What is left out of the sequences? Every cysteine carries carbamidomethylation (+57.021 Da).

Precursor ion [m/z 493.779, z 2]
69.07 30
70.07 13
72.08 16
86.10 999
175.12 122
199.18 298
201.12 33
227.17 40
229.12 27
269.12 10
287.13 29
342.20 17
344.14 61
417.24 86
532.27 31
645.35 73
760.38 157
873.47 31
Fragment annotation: 86.10 imm. L/I; 175.12 y(1); 199.18 a(2); 201.12 internal-ID-CO; 227.17 b(2); 229.12 internal-ID; 287.13 y(2)-NH3; 342.20 b(3); 344.14 internal-DID; 417.24 y(3); 532.27 y(4); 645.35 y(5); 760.38 y(6); 873.47 y(7)
ID: IIDIDLER 0.99
Mods: none
Calculated monoisotopic mass: 985.5444 Da
Explained intensity: 97%
Backbone bonds with an ion: 6 of 7
Observed mass: 985.543 Da
Order taken from the database: L6-E7

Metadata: The analysed material came from Microbacterium sp. LEw-1055. Proteins were digested with trypsin. Instrument: Q Exactive HF.